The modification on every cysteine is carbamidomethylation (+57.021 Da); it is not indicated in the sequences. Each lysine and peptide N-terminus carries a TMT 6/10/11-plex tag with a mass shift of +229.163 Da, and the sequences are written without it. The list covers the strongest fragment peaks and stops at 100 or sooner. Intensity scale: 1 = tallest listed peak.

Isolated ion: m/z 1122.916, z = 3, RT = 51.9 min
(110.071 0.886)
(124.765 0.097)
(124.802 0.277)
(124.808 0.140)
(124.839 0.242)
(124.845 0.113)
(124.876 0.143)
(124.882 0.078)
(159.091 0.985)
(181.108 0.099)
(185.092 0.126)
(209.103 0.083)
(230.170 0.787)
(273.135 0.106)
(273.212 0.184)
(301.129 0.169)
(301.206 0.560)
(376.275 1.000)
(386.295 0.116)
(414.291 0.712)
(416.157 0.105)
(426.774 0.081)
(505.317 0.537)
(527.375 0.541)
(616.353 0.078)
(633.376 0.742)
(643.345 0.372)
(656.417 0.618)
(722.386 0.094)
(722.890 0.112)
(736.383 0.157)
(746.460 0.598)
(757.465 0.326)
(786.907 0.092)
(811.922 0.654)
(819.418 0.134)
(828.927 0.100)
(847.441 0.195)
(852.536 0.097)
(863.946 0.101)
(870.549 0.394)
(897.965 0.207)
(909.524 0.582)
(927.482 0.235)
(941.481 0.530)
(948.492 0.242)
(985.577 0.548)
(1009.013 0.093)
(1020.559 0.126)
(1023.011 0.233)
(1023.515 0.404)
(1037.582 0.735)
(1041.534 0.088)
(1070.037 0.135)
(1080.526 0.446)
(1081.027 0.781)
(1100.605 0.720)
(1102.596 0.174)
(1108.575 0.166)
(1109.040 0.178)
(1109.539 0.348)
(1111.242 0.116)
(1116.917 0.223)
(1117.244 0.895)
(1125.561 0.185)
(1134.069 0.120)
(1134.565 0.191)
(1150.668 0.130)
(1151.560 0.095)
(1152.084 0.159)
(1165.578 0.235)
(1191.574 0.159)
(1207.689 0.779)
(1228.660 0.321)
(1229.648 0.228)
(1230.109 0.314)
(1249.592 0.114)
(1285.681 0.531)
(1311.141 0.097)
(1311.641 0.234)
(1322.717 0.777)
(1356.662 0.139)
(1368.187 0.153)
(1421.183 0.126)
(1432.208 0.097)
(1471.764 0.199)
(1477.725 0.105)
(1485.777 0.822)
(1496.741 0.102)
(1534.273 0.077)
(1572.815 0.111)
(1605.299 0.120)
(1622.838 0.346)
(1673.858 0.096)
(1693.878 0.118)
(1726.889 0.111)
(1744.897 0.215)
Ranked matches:
1. ALLETIDDQGWTTAHYDGIQYLQEK: 0.99
PTMs: only the fixed ones | Calculated mass: 3365.7185 Da | Explained intensity: 82% | Cleavages seen: 24 of 24 | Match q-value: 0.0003 | Measured neutral mass: 3365.726 Da | Termini: one end was not made by the enzyme | Residues whose order the peaks leave open: none
Fragment ions: y(1) at 376.275, y(2) at 505.317, y(3) at 633.376, y(4) at 746.460, y(5) at 909.524, y(6) at 1037.582, y(7) at 1150.668, y(8) at 1207.689, y(9) at 1322.717, y(10) at 1485.777, y(11) at 1622.838, y(11)(2+) at 811.922, y(12) at 1693.878, y(12)(2+) at 847.441, y(13)(2+) at 897.965, y(14)(2+) at 948.492, y(15)(2+) at 1041.534, y(16)(2+) at 1070.037, y(17)(2+) at 1134.069, y(18)(2+) at 1191.574, b(1) at 301.206, b(2) at 414.291, b(3) at 527.375, b(4) at 656.417, b(5) at 757.465, b(6) at 870.549, b(7) at 985.577, b(8) at 1100.605, b(9) at 1228.660, b(10) at 1285.681, b(11) at 1471.764, b(12) at 1572.815, b(13) at 1673.858, b(14) at 1744.897, b(15)(2+) at 941.481, b(16)(2+) at 1023.011, b(17)(2+) at 1080.526, b(18)(2+) at 1109.040, b(19)(2+) at 1165.578, b(21)(2+) at 1311.141, y(3)-17 at 616.353, y(6)-17 at 1020.559, y(17)-17(2+) at 1125.561, b(6)-18 at 852.536, b(14)-18 at 1726.889, a(1) at 273.212, a(2) at 386.295, prec-18(3+) at 1116.917, prec-17(3+) at 1117.244, internal AH-28 at 181.108, internal AH at 209.103, internal HY-28 at 273.135, internal HY at 301.129, internal HYD at 416.157, immonium H at 110.071, immonium W at 159.091, cleaved tag at 230.170, b(16)(2+) 13C at 1023.515, b(17)(2+) 13C at 1081.027, b(18)(2+) 13C at 1109.539, y(17)(2+) 13C at 1134.565, b(21)(2+) 13C at 1311.641

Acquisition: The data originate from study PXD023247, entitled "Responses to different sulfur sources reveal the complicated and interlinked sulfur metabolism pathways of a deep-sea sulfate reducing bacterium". The material is from Oceanidesulfovibrio marinus. A sulfate-reducing bacterium isolated from deep-sea cold seep sediment was grown in sulfate-reducing medium with different added sulfur sources (sulfate, thiosulfate, sulfite, sulfide) or incubated in situ at a cold seep versus the laboratory, and its proteome was compared by TMT-labelled quantitative proteomics. The runs are high-pH reverse-phase fractions of a pooled TMT-labelled peptide mixture. Experimental condition: run type: fraction series; strain: CS1; material: cells. The proteins underwent trypsin digestion. The spectra come from Q Exactive Plus, and fragmentation was by HCD.